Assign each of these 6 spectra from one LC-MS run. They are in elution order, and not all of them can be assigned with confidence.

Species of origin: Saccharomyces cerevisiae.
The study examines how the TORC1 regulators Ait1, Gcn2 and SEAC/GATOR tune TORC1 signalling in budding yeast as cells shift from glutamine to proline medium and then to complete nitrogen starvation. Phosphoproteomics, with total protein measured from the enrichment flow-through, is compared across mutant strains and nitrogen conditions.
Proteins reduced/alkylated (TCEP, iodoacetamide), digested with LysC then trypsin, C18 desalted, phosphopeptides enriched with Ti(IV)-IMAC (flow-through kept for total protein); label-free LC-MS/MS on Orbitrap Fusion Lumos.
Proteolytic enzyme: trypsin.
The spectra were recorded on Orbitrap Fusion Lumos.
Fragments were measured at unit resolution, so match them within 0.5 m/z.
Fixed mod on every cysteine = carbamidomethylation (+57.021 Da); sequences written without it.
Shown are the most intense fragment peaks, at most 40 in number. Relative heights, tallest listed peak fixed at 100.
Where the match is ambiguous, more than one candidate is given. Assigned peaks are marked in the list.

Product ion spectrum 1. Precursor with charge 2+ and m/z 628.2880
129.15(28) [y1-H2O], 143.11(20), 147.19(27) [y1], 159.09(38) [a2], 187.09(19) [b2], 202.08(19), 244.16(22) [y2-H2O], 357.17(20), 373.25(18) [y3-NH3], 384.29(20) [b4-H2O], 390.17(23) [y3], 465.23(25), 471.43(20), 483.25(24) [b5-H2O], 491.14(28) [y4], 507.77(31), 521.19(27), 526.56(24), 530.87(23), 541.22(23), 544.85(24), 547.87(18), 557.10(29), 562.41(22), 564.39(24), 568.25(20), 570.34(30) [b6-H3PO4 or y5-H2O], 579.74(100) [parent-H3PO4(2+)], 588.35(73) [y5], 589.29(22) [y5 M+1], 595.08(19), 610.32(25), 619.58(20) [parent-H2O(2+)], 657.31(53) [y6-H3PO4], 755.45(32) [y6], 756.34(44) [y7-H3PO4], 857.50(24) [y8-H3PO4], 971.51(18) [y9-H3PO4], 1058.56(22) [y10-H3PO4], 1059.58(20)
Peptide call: VSNTVS(+79.97)PTQDK, 95%
Intensity explained: 61% | Backbone bonds with an ion: 6 of 10

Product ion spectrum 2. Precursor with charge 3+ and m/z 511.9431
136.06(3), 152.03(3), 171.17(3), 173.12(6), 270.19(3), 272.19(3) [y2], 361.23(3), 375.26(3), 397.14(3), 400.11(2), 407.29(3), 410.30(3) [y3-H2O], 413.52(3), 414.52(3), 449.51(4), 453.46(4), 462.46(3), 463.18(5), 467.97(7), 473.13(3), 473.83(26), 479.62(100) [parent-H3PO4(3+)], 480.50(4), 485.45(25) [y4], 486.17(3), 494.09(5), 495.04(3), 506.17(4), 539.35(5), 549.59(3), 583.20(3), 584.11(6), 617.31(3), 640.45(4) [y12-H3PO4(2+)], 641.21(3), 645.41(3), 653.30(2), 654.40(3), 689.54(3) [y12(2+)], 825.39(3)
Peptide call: RLS(+79.97)VTLNNAGRPR, 90%; RLSVT(+79.97)LNNAGRPR, 10%
Too few site-determining ions to place the modification firmly.
Intensity explained: 49% | Backbone bonds with an ion: 3 of 12

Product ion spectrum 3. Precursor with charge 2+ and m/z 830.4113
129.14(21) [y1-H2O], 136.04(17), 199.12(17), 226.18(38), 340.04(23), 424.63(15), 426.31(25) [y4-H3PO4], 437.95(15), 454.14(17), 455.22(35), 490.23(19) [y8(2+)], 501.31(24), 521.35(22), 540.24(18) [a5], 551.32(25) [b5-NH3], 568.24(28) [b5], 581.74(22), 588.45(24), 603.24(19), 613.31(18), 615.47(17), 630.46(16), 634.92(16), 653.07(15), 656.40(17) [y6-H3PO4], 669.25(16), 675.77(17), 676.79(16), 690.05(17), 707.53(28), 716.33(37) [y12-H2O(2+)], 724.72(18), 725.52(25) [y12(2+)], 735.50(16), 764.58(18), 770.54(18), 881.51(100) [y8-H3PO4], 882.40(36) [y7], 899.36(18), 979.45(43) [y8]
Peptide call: IPQNDIPQTES(+79.97)PLK, 95%
Intensity explained: 42% | Backbone bonds with an ion: 4 of 13

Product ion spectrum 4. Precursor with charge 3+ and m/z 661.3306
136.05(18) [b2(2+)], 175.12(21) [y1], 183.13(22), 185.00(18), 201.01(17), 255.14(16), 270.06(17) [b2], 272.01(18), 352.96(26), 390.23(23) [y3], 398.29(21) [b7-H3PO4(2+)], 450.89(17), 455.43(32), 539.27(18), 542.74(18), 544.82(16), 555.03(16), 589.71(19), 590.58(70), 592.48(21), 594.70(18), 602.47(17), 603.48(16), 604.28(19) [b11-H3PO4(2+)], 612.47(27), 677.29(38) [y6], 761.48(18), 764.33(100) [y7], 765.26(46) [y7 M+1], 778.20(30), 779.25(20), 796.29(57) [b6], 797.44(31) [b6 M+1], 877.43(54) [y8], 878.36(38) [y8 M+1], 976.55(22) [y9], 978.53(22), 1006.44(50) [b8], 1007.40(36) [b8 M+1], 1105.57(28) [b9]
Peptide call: RLT(+79.97)ESEPLVLSSAEQSR, 70%; RLTES(+79.97)EPLVLSSAEQSR, 30%
Too few site-determining ions to place the modification firmly.

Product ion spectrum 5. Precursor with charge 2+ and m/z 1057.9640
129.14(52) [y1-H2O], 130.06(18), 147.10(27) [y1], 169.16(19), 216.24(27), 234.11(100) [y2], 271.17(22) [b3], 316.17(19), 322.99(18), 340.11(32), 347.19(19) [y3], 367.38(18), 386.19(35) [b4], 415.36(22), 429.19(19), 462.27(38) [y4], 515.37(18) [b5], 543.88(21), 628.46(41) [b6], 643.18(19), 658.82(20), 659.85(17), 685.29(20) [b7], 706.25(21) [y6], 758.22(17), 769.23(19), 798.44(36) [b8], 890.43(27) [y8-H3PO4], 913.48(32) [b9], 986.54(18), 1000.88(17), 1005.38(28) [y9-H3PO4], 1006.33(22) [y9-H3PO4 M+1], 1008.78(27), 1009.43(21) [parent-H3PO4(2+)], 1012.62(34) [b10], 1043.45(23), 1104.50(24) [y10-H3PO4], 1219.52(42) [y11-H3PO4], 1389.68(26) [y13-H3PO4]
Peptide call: KAADELGIDVDS(+79.97)DEDDISK, 99%
Intensity explained: 64% | Backbone bonds with an ion: 13 of 18

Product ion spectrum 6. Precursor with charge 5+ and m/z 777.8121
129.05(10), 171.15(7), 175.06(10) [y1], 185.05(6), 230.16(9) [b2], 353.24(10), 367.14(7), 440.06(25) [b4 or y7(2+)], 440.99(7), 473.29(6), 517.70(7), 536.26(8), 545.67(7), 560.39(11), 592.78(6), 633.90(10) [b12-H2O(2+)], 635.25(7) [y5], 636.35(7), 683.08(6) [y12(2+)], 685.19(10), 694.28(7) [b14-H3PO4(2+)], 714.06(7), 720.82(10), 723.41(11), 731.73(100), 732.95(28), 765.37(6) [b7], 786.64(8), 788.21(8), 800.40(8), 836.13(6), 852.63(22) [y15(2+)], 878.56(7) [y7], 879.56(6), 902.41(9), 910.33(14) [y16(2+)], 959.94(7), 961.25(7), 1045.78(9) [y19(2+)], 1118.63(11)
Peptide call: TKPLPVEPAS(+79.97)PSISLPTATVDNQPSGQVDSRPLHIR, 55%; TKPLPVEPASPSIS(+79.97)LPTATVDNQPSGQVDSRPLHIR, 10%; TKPLPVEPASPS(+79.97)ISLPTATVDNQPSGQVDSRPLHIR, 10%; TKPLPVEPASPSISLPT(+79.97)ATVDNQPSGQVDSRPLHIR, 10%; other, 15%
Too few site-determining ions to place the modification firmly.